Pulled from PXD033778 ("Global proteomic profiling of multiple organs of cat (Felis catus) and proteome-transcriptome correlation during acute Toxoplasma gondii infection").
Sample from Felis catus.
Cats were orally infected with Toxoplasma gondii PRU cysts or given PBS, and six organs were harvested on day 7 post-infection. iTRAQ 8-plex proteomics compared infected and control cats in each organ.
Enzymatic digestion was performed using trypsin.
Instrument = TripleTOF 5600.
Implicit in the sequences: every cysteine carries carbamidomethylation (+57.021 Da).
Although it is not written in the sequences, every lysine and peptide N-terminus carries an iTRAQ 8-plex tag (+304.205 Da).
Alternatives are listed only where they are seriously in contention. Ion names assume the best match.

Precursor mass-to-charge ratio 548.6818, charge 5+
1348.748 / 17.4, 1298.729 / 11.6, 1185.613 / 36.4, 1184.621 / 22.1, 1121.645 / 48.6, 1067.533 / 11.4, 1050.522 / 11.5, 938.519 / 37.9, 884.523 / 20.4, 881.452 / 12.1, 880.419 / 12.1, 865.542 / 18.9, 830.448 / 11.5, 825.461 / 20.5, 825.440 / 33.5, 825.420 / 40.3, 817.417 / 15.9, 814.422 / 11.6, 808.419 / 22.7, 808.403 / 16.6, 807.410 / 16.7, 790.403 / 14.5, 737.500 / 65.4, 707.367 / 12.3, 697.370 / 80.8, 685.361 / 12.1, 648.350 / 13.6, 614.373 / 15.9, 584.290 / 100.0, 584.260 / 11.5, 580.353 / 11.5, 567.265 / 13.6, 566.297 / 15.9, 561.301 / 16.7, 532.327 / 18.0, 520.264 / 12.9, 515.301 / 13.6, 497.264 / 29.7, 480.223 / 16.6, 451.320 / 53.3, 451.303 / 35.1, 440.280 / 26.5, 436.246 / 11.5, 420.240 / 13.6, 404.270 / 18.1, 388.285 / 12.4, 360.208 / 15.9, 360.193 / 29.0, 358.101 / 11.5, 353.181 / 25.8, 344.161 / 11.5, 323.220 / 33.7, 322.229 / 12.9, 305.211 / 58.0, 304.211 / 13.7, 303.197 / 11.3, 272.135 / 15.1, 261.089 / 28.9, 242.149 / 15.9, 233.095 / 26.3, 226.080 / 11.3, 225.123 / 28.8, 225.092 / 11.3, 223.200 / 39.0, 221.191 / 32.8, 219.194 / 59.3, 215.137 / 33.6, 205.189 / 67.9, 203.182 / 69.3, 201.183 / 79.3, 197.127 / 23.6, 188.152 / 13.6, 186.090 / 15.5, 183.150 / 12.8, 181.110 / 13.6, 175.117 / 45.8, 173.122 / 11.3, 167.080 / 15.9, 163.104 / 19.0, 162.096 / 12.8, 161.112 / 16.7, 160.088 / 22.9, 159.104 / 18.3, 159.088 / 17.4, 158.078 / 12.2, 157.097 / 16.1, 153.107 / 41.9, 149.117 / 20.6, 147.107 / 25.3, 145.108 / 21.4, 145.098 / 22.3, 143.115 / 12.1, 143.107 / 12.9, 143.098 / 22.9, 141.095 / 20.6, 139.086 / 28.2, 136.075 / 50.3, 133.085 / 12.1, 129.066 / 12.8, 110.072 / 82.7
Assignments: 175.117 is y1 +R, 360.193 is y3 +AN, 497.264 is y4 +H, 584.290 is y5 +S, 697.370 is y6 +L, 825.440 is y7 +Q, 938.519 is y8 +I, 737.500 is b1 +K, 1298.729 is b6, 272.135 is y2-NH3, 480.223 is y4-NH3, 567.265 is y5-NH3, 807.410 is y7-H2O, 808.403 is y7-NH3, 1050.522 is y9-NH3, 1121.645 is b5-CH4SO, 110.072 is imm. H, 305.211 is intact tag
Call: KM(ox)EGDLNEMEIQLSHANR
Estimated probability: 0.70
Could also be: KMEGDLNEM(ox)EIQLSHANR, probability 0.30